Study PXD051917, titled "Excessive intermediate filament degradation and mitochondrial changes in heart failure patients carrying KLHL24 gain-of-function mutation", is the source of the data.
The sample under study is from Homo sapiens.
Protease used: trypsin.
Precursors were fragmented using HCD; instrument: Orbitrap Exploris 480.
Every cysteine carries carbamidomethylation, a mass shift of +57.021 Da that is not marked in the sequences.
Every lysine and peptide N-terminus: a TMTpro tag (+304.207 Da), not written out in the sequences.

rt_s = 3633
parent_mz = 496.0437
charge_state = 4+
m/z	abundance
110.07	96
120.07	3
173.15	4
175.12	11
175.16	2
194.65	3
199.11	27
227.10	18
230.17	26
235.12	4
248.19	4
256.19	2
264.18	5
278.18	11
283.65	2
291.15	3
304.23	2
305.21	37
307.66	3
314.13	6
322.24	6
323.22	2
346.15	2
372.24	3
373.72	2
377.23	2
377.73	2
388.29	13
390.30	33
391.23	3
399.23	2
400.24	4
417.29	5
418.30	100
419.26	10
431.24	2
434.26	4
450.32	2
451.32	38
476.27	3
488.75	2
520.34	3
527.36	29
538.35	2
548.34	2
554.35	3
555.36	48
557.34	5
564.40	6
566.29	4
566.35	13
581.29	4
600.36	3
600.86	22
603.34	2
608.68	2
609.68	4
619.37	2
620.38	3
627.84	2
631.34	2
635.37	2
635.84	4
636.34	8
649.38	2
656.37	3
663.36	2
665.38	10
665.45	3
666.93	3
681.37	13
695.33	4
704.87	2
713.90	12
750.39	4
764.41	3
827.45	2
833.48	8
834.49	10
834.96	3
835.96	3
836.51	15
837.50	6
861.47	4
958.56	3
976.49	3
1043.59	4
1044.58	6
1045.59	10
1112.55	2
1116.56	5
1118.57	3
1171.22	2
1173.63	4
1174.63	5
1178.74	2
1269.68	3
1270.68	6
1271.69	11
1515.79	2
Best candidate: LHPESKDDK
Confidence: very high, 99%
Elemental formula: C69[13C]21H148N16[15N]6O26
Calculated mass: 1980.1462 Da
Mass error: -0.2 ppm
Explained intensity: 64%
Backbone bonds with an ion: 8 of 8
Source protein: T-complex protein 1 subunit alpha (TCP1, P17987)
Taxon: Homo sapiens
Residues the ladder does not order: none
Interpreted peaks:
- y1, 451.32
- y2, 566.35
- y3, 681.37
- y4^2+, 557.34
- y5^2+, 600.86
- y6^2+, 665.38
- y7^2+, 713.90
- y7^3+, 476.27
- b1, 418.30
- b2, 555.36
- b2^2+, 278.18
- b4^2+, 391.23
- y2-18, 548.34
- y3-18, 663.36
- y6-18^2+, 656.37
- a1, 390.30
- a2, 527.36
- int(PE-28), 199.11
- int(PE), 227.10
- int(HP), 235.12
- int(PES), 314.13
- int(SK), 520.34
- int(ESK), 649.38
- int(SKDD), 750.39
- int(ESKD), 764.41
- int(PESKDD), 976.49
- imm(H), 110.07
- tag ion, 305.21